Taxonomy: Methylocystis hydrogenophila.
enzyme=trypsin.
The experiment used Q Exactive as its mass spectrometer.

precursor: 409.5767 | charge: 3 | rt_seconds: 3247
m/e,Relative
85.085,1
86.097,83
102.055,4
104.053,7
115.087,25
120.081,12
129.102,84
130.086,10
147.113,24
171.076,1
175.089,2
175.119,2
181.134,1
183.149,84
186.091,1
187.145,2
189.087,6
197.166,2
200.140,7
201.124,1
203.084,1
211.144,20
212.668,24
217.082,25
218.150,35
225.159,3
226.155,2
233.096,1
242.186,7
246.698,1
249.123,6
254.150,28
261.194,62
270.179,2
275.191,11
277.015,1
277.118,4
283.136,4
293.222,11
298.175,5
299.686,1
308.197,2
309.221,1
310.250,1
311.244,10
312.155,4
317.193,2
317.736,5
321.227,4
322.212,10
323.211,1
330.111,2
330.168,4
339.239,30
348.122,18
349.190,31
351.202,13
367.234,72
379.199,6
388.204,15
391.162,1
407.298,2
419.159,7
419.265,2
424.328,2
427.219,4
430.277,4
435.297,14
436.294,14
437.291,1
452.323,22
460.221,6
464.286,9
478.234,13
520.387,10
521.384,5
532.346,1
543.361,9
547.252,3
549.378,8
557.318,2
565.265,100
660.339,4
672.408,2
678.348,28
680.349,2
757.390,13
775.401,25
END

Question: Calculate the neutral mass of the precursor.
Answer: The expression (m/z − 1.00728) × 3 evaluates to 1225.708 Da.

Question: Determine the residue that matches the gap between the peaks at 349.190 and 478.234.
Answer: gap=129.044; residue=glutamate (E); residue mass=129.043

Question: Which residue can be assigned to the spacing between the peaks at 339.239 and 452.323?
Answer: A gap of 113.084 fits leucine or isoleucine (L/I), residue mass 113.084.

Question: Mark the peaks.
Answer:
147.11	y1 +K
218.15	y2 +A
349.19	y3 +M
478.23	y4 +E
565.27	y5 +S
283.14	y5++
678.35	y6 +L
775.40	y7 +P
388.20	y7++
557.32	y10++ +KPI
242.19	b2 +IK
339.24	b3 +P
452.32	b4 +I
549.38	b5 +P
275.19	b5++
129.10	y1-H2O
130.09	y1-NH3
200.14	y2-H2O
201.12	y2-NH3
460.22	y4-H2O
547.25	y5-H2O
660.34	y6-H2O
757.39	y7-H2O
379.20	y7-H2O++
225.16	b2-NH3
321.23	b3-H2O
322.21	b3-NH3
435.30	b4-NH3
532.35	b5-NH3
311.24	a3
424.33	a4
521.38	a5
175.09	int(MA-CO)
183.15	int(PI-CO)
189.09	int(SE-CO)
203.08	int(MA)
211.14	int(PI)
217.08	int(SE)
226.16	int(KP)
298.18	int(PLS)
308.20	int(PIP)
312.16	int(LSE-H2O)
330.11	int(SEM-H2O)
330.17	int(LSE)
348.12	int(SEM)
419.16	int(SEMA)
427.22	int(PLSE)
436.29	int(KPIP)
86.10	immonium L/I
102.06	immonium E
104.05	immonium M

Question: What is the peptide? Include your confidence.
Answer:
  IKPIPLSEMAK (prob. 99%)